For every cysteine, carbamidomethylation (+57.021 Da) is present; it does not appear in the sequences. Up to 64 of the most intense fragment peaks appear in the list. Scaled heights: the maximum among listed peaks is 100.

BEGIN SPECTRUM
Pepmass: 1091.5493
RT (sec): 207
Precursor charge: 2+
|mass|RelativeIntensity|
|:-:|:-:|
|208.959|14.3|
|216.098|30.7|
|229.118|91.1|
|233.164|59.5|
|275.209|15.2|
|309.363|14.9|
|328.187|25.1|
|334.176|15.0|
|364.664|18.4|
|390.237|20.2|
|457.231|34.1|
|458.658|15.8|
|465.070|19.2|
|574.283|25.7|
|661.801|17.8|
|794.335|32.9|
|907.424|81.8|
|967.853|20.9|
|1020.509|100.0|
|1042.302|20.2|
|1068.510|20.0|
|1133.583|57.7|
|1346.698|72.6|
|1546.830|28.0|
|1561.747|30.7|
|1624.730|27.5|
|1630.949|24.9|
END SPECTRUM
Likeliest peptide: FISQCSLNVILLCDEDKK (0.90)
Modified residues: only the fixed ones; Calculated mass: 2181.0810 Da; Explained intensity: 53%; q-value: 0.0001; Taxon: Helicobacter pylori; Measured neutral mass: 2181.084 Da; Residues whose order the peaks leave open: F1-C5, S6-L7, N8-V9, C13-E15
Peak identities: 1020.509 [y8], 907.424 [y7], 1346.698 [y11], 233.164 [a2], 1133.583 [y9], 794.335 [y6], 216.098 [internal SQ], 1546.830 [y13], 390.237 [y3], 275.209 [y2]

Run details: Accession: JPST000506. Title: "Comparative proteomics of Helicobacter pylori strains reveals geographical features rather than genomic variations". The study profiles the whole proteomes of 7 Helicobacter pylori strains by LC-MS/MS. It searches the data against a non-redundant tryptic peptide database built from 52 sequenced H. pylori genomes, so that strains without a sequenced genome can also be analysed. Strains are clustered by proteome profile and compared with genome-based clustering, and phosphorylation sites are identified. Conditions of this sample: organism: Helicobacter pylori. The protein sample was treated with trypsin for digestion.